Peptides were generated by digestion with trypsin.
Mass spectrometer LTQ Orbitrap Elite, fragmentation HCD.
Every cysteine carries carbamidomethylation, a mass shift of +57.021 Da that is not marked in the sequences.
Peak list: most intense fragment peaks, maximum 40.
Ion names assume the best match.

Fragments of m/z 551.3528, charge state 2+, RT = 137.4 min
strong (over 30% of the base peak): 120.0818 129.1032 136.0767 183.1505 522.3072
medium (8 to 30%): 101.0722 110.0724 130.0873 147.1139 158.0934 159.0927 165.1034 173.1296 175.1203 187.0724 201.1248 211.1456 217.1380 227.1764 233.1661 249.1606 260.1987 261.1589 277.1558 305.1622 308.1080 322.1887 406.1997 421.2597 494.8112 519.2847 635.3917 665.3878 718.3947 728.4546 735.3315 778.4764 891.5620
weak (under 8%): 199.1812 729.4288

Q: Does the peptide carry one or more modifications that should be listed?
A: No, nothing to report.

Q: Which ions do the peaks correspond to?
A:
imm(Y) 136.08
a2 183.15
y1-H2O 129.10
b2 211.15
y6 778.48
y1 147.11
y1-NH3 130.09
internal LYE 406.20
y8++ 494.81
y7 891.56
y2 260.20
y5 665.39
internal ILYE 519.28
b6 729.43

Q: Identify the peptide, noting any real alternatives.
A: IPILYELIK, probability 0.99

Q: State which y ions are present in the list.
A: y1, y2, y5, y6, y7 and y8.

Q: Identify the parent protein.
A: Uncharacterized protein (FOB64_000517, A0A8H6C589), residues 186 to 194.

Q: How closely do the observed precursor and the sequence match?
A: With a calculated m/z of 551.3495, the error comes to +5.9 ppm.